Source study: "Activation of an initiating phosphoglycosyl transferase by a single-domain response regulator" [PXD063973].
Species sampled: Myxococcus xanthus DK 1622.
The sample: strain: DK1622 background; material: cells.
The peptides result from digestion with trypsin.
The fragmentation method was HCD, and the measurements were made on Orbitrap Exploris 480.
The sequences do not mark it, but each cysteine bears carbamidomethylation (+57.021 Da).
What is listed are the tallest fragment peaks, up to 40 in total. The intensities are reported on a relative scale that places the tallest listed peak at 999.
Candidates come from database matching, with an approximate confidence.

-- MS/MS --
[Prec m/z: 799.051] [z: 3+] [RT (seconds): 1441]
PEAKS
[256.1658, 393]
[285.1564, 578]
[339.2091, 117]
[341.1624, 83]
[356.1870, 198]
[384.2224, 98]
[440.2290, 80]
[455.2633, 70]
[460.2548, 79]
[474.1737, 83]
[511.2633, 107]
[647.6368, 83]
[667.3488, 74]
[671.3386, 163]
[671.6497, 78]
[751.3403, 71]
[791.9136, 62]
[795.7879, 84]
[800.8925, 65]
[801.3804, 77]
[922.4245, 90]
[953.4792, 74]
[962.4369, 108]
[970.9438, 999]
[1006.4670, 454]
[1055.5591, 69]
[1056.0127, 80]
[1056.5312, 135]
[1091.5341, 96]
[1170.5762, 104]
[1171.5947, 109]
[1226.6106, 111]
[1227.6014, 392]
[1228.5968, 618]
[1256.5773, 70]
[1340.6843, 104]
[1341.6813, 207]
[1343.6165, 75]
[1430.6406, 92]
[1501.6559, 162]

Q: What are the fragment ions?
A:
  460.2548 y4
  953.4792 y8
  1256.5773 y11
  1343.6165 y12
  1430.6406 y13
  1501.6559 y14
  751.3403 y14++
  922.4245 y17++
  970.9438 y18++
  1006.4670 y19++
  1056.0127 y20++
  1091.5341 y21++
  285.1564 b3
  384.2224 b4
  455.2633 b5
  962.4369 y18-NH3++
  341.1624 int(PGW)
  440.2290 int(PGWV)

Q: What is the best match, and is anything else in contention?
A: VNAVAPGWVASSGMDSYKDEGVR (0.99)

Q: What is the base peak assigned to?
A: That peak, m/z 970.9438, is y18++: the last 18 residues (PGWVASSGMDSYKDEGVR), charge 2+.

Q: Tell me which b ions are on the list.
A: b3, b4 and b5.

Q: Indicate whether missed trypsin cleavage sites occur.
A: missed=1; after K18.

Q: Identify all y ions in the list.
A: y4, y8, y11, y12, y13, y14, y17, y18, y19, y20 and y21.